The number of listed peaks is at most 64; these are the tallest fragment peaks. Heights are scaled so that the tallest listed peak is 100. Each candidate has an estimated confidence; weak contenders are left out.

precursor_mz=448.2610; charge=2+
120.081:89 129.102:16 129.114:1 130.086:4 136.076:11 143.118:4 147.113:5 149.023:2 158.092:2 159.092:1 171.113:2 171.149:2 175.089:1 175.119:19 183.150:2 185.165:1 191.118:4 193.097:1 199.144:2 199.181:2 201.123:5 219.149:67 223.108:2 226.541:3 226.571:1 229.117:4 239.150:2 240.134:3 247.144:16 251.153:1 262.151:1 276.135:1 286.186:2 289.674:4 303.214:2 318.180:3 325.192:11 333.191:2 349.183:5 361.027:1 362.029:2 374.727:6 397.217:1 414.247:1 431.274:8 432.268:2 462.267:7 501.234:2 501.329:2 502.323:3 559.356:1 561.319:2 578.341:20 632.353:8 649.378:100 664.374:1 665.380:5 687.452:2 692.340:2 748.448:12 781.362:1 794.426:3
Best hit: FVAFQKR
Confidence in the match: near certain
Mods: none; Molecular formula: C43H66N12O9; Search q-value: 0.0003; Protein: Peroxiredoxin (Ferpe_1805, H9UEB5); Measured neutral mass: 894.507 Da
Marked peaks:
120.081 89 immonium F
129.102 16 n/a
129.114 1 immonium R
130.086 4 n/a
136.076 11 n/a
143.118 4 VA-28 internal
147.113 5 n/a
149.023 2 n/a
158.092 2 y1-17
159.092 1 n/a
171.113 2 VA internal
171.149 2 n/a
175.089 1 n/a
175.119 19 y1
183.150 2 n/a
185.165 1 n/a
191.118 4 n/a
193.097 1 n/a
199.144 2 n/a
199.181 2 n/a
201.123 5 n/a
219.149 67 a2
223.108 2 n/a
226.541 3 n/a
226.571 1 n/a
229.117 4 n/a
239.150 2 n/a
240.134 3 n/a
247.144 16 b2
251.153 1 n/a
262.151 1 n/a
276.135 1 FQ internal
286.186 2 y2-17
289.674 4 y4^2
303.214 2 y2
318.180 3 b3
325.192 11 y5^2
333.191 2 n/a
349.183 5 n/a
361.027 1 n/a
362.029 2 n/a
374.727 6 y6^2
397.217 1 n/a
414.247 1 y3-17
431.274 8 y3
432.268 2 n/a
462.267 7 n/a
501.234 2 n/a
501.329 2 n/a
502.323 3 n/a
559.356 1 n/a
561.319 2 y4-17
578.341 20 y4
632.353 8 y5-17
649.378 100 y5
664.374 1 n/a
665.380 5 n/a
687.452 2 n/a
692.340 2 n/a
748.448 12 y6
781.362 1 n/a
794.426 3 n/a

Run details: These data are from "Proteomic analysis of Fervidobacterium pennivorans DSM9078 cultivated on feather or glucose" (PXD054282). The origin of the sample is Fervidobacterium pennivorans DSM 9078. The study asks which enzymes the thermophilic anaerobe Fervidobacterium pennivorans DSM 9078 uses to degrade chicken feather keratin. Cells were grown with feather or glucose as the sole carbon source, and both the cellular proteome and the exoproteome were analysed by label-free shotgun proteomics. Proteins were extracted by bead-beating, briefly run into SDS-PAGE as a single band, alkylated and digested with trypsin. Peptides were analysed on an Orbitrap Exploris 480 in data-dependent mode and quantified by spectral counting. Sample conditions: strain: DSM 9078; genome: CP003260. The peptides come from proteins digested with trypsin. The mass spectrometer was Orbitrap Exploris 480.